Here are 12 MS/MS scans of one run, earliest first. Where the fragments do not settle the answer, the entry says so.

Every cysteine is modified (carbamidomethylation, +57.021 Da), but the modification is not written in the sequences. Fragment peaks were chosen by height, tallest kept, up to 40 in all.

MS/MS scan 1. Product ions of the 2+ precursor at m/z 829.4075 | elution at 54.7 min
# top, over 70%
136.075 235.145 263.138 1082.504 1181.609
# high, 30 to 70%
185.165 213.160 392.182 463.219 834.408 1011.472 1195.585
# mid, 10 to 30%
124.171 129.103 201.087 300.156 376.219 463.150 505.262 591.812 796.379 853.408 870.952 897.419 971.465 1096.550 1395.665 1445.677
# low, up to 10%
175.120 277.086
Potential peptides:
1. YVEAIANTGSFSEAAK 98%
Chemical formula: C73H112N18O26
Theoretical neutral mass: 1656.7995 Da
Protein's organism: Streptococcus mutans
Assignments:
1082.504 → y11
235.145 → a2
136.075 → immonium Y
263.138 → b2
463.219 → b4
1011.472 → y10
392.182 → b3
1195.585 → y12
796.379 → y8
1395.665 → y14
505.262 → y5
129.103 → y1-H2O
201.087 → int(EA)
300.156 → int(VEA)
897.419 → y9
Likely co-fragmented peptide: IVYTPLHGTGEMLAR, charge 2, m/z 829.44; its peaks: y1 175.120, b2 213.160, b3 376.219, y8 834.408, y9 971.465, y11 1181.609

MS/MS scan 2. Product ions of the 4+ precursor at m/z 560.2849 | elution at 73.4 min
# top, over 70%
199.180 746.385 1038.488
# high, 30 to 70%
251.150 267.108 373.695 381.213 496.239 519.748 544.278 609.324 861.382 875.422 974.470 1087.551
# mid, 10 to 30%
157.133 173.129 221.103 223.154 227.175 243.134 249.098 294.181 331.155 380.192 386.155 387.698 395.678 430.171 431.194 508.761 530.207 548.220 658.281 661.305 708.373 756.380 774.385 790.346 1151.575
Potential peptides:
1. LLHEHGSLEAIYEHIDSFK 99%
Chemical formula: C102H152N26O31
Theoretical neutral mass: 2237.1117 Da
Protein's organism: Streptococcus mutans
Assignments:
1038.488 → y8
746.385 → y6
199.180 → a2
496.239 → y4
609.324 → y5
267.108 → int(HE)
875.422 → y7
373.695 → y6++
381.213 → y3
251.150 → int(LH)
1087.551 → b10
519.748 → y8++
544.278 → b10++
387.698 → b7++
774.385 → b7
249.098 → int(HE-H2O)
508.761 → b9++
243.134 → int(LE)
1151.575 → y9
756.380 → b7-H2O
430.171 → int(YEH)
380.192 → int(LHE)
294.181 → y2
223.154 → int(LH-CO)
227.175 → b2

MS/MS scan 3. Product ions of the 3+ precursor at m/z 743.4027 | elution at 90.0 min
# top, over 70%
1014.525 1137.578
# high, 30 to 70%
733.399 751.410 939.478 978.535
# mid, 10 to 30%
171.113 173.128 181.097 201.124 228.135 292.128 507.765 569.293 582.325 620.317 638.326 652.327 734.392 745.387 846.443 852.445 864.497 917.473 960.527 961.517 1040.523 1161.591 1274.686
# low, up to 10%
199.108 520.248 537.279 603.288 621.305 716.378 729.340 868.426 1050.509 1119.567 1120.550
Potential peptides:
1. QSHLATILNIPTSSLNEYVK 99%
Chemical formula: C99H162N26O32
Theoretical neutral mass: 2227.1848 Da
Assignments:
1137.578 → y10
733.399 → b7-H2O
751.410 → b7
978.535 → b9
939.478 → y8
1040.523 → y9
864.497 → b8
638.326 → b6
228.135 → int(LN)
569.293 → y10++
961.517 → b9-NH3
960.527 → b9-H2O
171.113 → int(PT-CO)
852.445 → y7
620.317 → b6-H2O
201.124 → int(SL)
173.128 → int(SL-CO)
652.327 → y5
181.097 → int(PT-H2O)
537.279 → b5
1119.567 → y10-H2O
520.248 → b5-NH3
199.108 → int(PT)
1120.550 → y10-NH3
621.305 → b6-NH3

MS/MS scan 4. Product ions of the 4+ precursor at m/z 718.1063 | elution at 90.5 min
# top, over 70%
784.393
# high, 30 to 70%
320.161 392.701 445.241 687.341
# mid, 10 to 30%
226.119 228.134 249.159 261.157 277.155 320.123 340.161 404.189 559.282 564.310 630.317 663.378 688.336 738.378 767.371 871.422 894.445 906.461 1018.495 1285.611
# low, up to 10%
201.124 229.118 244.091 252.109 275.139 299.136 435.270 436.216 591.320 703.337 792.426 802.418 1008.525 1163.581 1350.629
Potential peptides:
1. GVYLNEDGSVNLSKVEFFSPGANPSNK 90%
Chemical formula: C127H193N33O43
Theoretical neutral mass: 2868.3930 Da
Protein's organism: Streptococcus mutans
Assignments:
784.393 → y8
392.701 → y8++
445.241 → y4
687.341 → y7
320.161 → b3
871.422 → y9
340.161 → int(PGAN)
559.282 → y5
249.159 → int(YL-CO)
767.371 → y8-NH3
226.119 → int(PGA)
630.317 → y6
1018.495 → y10
261.157 → y2
228.134 → int(LN)
277.155 → int(YL)
688.336 → y13-H2O++
244.091 → int(NE)
229.118 → int(VE)
299.136 → int(NPS)
201.124 → int(LS)
436.216 → y9++

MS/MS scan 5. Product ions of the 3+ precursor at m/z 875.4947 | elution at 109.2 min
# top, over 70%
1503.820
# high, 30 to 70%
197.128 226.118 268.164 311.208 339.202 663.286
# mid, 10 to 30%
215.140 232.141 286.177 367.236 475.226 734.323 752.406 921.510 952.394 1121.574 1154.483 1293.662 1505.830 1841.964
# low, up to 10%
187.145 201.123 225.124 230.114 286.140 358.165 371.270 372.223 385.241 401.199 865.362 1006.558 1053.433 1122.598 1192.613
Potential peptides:
1. LTAIVEGVPAGLPLTADYINAELKR 90%
Chemical formula: C119H198N30O36
Theoretical neutral mass: 2623.4585 Da
Protein's organism: Streptococcus mutans
Assignments:
1503.820 → y13
268.164 → b3-H2O
226.118 → int(PAG)
197.128 → b2-H2O
339.202 → int(PAGL)
215.140 → b2
921.510 → y17++
286.177 → b3
1293.662 → y11
1121.574 → y9
752.406 → y13++
1841.964 → y17
1192.613 → y10
187.145 → a2
1006.558 → y8
385.241 → int(TAIV)
401.199 → int(LTAD)

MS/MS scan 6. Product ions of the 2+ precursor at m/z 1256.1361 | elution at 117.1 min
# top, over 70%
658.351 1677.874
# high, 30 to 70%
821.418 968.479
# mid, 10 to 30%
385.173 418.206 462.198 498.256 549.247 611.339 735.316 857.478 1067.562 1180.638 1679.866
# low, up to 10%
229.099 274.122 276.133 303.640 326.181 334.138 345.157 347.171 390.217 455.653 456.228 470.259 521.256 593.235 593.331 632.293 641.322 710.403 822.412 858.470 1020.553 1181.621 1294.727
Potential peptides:
1. AAMAGFADVPGTEIIVFYPNGGVSK 90%
Chemical formula: C115H175N27O34S
Theoretical neutral mass: 2510.2515 Da
Protein's organism: Streptococcus mutans
Assignments:
658.351 → y7
1677.874 → y16
821.418 → y8
968.479 → y9
1067.562 → y10
498.256 → int(PGTEI)
611.339 → int(PGTEII)
385.173 → int(PGTE)
549.247 → b6
1180.638 → y11
735.316 → b8
274.122 → b3
276.133 → int(AGF)
347.171 → int(AGFA)
334.138 → int(FAD)
641.322 → y7-NH3
521.256 → a6
345.157 → b4

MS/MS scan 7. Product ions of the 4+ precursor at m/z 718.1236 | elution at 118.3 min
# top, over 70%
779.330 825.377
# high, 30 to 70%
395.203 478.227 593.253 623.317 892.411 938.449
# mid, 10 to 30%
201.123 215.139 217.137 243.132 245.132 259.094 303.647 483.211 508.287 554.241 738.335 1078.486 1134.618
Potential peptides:
1. EELEAIGNWAVKHDILILSDDIYGR 90%
Chemical formula: C129H201N33O41
Theoretical neutral mass: 2868.4658 Da
Protein's organism: Streptococcus mutans
Assignments:
825.377 → y7
938.449 → y8
395.203 → y3
623.317 → y5
303.647 → y5-NH3++
738.335 → y6
259.094 → b2
215.139 → int(EL-CO)
508.287 → y4
201.123 → int(LS)
243.132 → int(EL)
554.241 → b5-H2O
483.211 → b4-H2O

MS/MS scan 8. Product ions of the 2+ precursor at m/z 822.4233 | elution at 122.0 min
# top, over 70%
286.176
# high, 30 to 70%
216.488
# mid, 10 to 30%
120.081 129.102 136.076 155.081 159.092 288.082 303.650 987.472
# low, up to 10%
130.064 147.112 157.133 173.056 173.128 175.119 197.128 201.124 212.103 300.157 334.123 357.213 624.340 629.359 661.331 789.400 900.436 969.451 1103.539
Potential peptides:
1. TIWM(ox)LQAELGQAPGL 90%
Chemical formula: C74H118N18O22S
Theoretical neutral mass: 1642.8389 Da
Assignments:
286.176 → y3
159.092 → immonium W
300.157 → int(ELG)
197.128 → b2-H2O
789.400 → b6
357.213 → y4
661.331 → b5

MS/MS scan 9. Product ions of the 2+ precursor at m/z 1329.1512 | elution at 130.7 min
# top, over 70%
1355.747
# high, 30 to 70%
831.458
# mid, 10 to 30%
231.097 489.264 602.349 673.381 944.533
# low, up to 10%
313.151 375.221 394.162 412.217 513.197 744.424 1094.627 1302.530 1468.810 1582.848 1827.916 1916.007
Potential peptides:
1. TEYSFDSGSTNLPSQVLSAALNLDK 90%
Chemical formula: C115H181N29O43
Theoretical neutral mass: 2656.2868 Da
Protein's organism: Streptococcus mutans
Assignments:
1355.747 → y13
831.458 → y8
673.381 → y6
944.533 → y9
231.097 → b2
489.264 → y4
602.349 → y5
1302.530 → b12
1468.810 → y14
744.424 → y7
375.221 → y3
394.162 → b3
313.151 → int(PSQ)
513.197 → int(YSFD)
412.217 → int(NLPS)

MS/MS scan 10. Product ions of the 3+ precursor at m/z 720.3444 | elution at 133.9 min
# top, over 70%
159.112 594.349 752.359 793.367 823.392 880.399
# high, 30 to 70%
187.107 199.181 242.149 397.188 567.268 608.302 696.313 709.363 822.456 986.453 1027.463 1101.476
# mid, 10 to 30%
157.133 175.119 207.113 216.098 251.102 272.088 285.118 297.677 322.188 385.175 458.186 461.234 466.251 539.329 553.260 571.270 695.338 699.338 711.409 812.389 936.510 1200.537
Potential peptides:
1. TNSVLGELGNFFSPEFMNR 90%
Chemical formula: C96H143N25O30S
Theoretical neutral mass: 2158.0153 Da
Protein's organism: Streptococcus mutans
Assignments:
793.367 → y6
880.399 → y7
567.268 → y4
1027.463 → y8
696.313 → y5
397.188 → y6++
175.119 → y1
216.098 → b2
285.118 → b3-H2O
385.175 → b4-NH3

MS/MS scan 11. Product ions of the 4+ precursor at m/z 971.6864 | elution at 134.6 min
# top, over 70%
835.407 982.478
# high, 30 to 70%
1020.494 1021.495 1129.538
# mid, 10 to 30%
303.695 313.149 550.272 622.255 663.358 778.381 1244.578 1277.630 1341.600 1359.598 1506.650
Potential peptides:
1. TDPENGPLNHLSQQNSSSINPFFDDFFGDLNNFR 90%
Chemical formula: C171H243N47O58
Theoretical neutral mass: 3882.7510 Da
Protein's organism: Streptococcus mutans
Assignments:
835.407 → y7
982.478 → y8
1129.538 → y9
663.358 → y5
1506.650 → y12
1359.598 → y11
1244.578 → y10
1341.600 → y11-H2O
550.272 → y4
778.381 → y6
622.255 → int(PFFDD)

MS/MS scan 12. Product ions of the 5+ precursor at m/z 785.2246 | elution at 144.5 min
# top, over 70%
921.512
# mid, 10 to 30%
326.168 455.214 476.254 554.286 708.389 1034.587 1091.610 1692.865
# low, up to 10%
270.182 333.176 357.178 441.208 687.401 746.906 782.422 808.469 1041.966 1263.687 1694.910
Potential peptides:
1. TLIENGFVETIKEAFPEVEVIAGTATAGIPHGAIIADK 60%
Assignments:
921.512 → y9
1091.610 → y11
1692.865 → b15
1034.587 → y10
554.286 → b5-NH3
326.168 → int(PEV)
476.254 → int(PHGAI)
746.906 → y16++
1263.687 → y13
782.422 → y17++
687.401 → y7
333.176 → y3

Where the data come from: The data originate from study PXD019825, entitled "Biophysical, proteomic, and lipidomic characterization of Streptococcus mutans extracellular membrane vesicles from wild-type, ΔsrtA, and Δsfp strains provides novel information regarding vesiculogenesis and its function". Sample source (organism): Streptococcus mutans serotype C. Recorded for this sample: material: cytoplasmic membrane; medium: Terleckyj defined medium; genotype: srtA deletion. Digestion: trypsin. What were the spectra measured on? Q Exactive HF.